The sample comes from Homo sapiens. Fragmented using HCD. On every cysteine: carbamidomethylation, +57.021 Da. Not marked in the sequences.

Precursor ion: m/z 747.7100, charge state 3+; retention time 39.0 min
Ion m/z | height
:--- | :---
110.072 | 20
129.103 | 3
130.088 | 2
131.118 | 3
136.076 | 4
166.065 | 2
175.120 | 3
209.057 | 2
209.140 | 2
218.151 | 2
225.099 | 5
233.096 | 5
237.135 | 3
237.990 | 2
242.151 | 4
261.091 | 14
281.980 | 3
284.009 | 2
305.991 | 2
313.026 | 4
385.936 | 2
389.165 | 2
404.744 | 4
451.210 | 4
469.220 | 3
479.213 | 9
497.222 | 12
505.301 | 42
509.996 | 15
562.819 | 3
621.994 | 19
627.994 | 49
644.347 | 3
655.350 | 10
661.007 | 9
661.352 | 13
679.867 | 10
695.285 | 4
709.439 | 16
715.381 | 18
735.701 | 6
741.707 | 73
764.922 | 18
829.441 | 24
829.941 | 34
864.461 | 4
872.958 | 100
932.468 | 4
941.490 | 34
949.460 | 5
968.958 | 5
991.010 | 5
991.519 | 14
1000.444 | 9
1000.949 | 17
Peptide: EMVHSEVAAYDSGRPGPLLGR (99%)
Molecular formula: C96H153N29O31S | Calculated mass: 2240.1008 Da | Mass error: +3.3 ppm | Explained intensity: 75% | Order not shown by the fragments: E1-M2, S12-R14, P15-G20
Ion assignments: [(872.958, "y(17)^2+"), (741.707, "p-H2O^3+"), (627.994, "y(18)^3+"), (505.301, "y(10)^2+"), (829.941, "y(16)^2+ iso1"), (941.490, "y(18)^2+"), (829.441, "y(16)^2+"), (110.072, "imm H"), (715.381, "y(14)^2+"), (764.922, "y(15)^2+"), (709.439, "y(7)"), (261.091, "b(2)"), (497.222, "b(4)"), (679.867, "y(13)^2+"), (479.213, "b(4)-H2O"), (991.010, "y(19)^2+"), (233.096, "a(2)"), (225.099, "int HS"), (136.076, "imm Y"), (242.151, "int VAA"), (695.285, "b(6)-H2O"), (644.347, "y(12)^2+"), (562.819, "y(11)^2+"), (237.135, "int VH"), (175.120, "y(1)"), (209.140, "int VH-CO")]